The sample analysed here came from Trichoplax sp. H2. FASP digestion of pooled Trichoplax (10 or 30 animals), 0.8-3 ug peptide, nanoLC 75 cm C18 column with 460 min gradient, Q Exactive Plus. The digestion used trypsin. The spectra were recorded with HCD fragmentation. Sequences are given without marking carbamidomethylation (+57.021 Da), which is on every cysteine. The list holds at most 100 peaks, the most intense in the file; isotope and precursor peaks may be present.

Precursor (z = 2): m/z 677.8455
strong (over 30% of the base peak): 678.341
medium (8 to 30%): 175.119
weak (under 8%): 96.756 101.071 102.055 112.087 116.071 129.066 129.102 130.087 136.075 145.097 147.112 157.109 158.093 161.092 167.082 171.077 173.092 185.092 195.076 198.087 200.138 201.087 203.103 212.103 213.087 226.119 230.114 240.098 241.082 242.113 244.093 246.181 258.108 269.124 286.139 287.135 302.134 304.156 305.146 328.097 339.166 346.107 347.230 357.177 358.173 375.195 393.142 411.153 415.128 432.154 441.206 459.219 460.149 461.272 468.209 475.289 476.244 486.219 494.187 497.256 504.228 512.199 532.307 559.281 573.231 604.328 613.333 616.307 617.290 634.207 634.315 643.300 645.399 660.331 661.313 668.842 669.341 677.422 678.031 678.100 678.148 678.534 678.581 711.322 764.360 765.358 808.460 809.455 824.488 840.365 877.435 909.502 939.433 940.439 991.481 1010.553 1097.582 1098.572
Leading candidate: QESTTYIANTVK (99%)
Error: -0.9 ppm
Intensity explained: 7%
Cleavages seen: 10 of 11
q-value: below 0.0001
Observed mass: 1353.676 Da
Order not fixed by the main ion series: Q1-E2
Marked peaks: y1+ 147.112; y2+ 246.181; y3+ 347.230; y4+ 461.272; y5+ 532.307; y6+ 645.399; y7+ 808.460; y8+ 909.502; y9+ 1010.553; y10+ 1097.582; b2+ 258.108; y1-H2O+ 129.102; y1-NH3+ 130.087; b2-H2O+ 240.098; b2-NH3+ 241.082; a1+ 101.071; a2+ 230.114; p-H2O++ 668.842; imm E 102.055; imm Y 136.075; p-H2O++ 13C 669.341